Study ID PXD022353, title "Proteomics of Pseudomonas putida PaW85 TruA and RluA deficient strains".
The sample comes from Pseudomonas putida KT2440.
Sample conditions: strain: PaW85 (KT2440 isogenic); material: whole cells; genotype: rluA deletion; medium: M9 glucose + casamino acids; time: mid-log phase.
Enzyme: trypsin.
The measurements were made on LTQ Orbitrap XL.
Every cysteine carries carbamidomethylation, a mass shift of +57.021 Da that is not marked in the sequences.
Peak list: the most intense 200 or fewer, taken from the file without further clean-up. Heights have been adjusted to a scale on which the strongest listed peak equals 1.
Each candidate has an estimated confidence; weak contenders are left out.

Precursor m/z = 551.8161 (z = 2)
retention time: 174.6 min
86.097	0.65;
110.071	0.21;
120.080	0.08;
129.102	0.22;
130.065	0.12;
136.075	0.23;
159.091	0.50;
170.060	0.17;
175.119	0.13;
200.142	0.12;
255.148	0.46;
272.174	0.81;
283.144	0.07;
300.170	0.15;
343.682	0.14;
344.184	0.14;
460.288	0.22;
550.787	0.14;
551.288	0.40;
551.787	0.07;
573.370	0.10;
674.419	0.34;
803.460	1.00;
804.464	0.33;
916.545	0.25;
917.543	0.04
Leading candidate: WLETILTAR
How sure: 0.99
PTMs: none | Molecular formula: C51H83N13O14 | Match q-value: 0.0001 | Protein match: Probable ATP-binding protein YbiT (ybiT, Q88IR3) | Protein positions: 193-201 | Neutral mass: 1101.618 Da | Residues whose order the peaks leave open: L6-A8
Peak labels: 86.097 -> Imm-L/I; 159.091 -> Imm-W; 175.119 -> y(1); 272.174 -> a(2); 300.170 -> b(2); 344.184 -> LET internal; 460.288 -> y(4); 573.370 -> y(5); 674.419 -> y(6); 803.460 -> y(7); 804.464 -> y(7) isotope; 916.545 -> y(8); 917.543 -> y(8) isotope